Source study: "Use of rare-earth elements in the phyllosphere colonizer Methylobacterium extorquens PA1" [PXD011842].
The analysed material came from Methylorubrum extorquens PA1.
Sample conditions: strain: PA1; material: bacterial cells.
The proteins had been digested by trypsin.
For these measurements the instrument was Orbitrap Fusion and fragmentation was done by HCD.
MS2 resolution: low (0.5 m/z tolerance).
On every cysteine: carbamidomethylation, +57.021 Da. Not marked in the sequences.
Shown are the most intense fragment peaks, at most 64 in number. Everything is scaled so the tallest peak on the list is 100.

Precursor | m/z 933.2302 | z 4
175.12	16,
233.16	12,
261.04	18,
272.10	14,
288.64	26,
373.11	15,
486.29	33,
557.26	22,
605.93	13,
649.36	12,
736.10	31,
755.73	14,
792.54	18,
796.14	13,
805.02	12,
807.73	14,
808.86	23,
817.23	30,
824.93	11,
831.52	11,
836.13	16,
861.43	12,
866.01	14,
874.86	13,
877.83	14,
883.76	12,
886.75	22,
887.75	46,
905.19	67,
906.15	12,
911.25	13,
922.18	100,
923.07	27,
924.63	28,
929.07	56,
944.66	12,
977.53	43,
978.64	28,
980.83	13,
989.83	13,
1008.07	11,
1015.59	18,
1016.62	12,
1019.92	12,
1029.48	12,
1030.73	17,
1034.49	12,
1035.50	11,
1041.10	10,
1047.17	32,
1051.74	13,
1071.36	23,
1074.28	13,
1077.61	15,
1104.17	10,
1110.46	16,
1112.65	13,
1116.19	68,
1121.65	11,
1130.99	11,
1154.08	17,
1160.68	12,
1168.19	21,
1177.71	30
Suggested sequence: ISALDEGDLRPDQVQHIATSLGVPAQDVIDMNRR
Probability: 99%
Mods: none
Calculated monoisotopic mass: 3728.8904 Da
Error: +0.3 ppm
Intensity explained: 48%
Backbone bonds with an ion: 13 of 33
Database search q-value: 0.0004
Protein match: RNA polymerase sigma factor RpoH (rpoH, A0A1S1NZY0)
Location: 144-177
Observed mass: 3728.892 Da
Order not fixed by the main ion series: I1-S2, D5-D8, L9-Q13, V14-Q15, H16-I17, A18-T19, G22-Q26, D27-D30, M31-R33
Identified fragments: 175.12 [y1], 272.10 [b3], 288.64 [y4(2+)], 736.10 [y13(2+)], 792.54 [y14(2+)], 836.13 [y15(2+)], 887.75 [y24(3+) or b16(2+)], 905.19 [b26(3+)], 922.18 [y17(2+)], 929.07 [p-H2O(4+)], 944.66 [b17(2+)], 977.53 [y26(3+)], 1030.73 [b19(2+)], 1047.17 [y19(2+)], 1074.28 [b20(2+)], 1116.19 [y30(3+)], 1121.65 [b21-H2O(2+)], 1130.99 [b21(2+)], 1160.68 [y21(2+)], 1177.71 [y32(3+)]